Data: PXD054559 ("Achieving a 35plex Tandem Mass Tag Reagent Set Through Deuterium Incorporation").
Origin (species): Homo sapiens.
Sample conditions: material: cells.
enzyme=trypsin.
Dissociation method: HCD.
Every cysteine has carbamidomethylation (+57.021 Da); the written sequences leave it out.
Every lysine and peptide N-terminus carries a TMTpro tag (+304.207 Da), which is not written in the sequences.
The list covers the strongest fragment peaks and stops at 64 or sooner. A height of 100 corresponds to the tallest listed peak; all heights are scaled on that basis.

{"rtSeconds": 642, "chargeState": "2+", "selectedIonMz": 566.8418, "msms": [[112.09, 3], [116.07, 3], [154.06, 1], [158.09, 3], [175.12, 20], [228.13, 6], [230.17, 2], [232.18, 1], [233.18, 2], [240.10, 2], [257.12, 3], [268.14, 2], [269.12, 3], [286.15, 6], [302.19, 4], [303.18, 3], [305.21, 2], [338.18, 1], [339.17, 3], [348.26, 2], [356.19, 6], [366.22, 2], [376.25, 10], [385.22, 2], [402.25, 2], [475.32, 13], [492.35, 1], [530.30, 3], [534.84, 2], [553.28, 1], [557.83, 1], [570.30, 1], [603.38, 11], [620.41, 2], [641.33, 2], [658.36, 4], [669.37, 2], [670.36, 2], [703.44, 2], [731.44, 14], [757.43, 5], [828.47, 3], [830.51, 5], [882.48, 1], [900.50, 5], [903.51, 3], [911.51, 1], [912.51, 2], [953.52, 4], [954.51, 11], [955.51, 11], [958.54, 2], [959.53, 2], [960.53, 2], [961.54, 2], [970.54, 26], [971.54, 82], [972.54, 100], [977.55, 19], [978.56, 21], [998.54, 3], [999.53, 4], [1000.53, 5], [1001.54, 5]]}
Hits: {"AVQQVQR": "near certain"}
Modifications: only the fixed ones | Explained intensity: 25% | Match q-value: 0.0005 | From protein: Proteasome maturation protein (POMP, Q9Y244) | Taxon: Homo sapiens | Precursor neutral mass: 1131.669 Da | Residues the ladder does not order: none
Ions assigned: 112.09 [imm. R-NH3], 158.09 [y1-NH3], 175.12 [y1], 286.15 [y2-NH3], 303.18 [y2], 305.21 [tag ion], 348.26 [a1], 356.19 [internal VQQ], 376.25 [b1], 385.22 [y3-NH3], 402.25 [y3], 475.32 [b2], 530.30 [y4], 557.83 [parent-H2O 2+], 603.38 [b3], 658.36 [y5], 703.44 [a4], 731.44 [b4], 757.43 [y6], 830.51 [b5]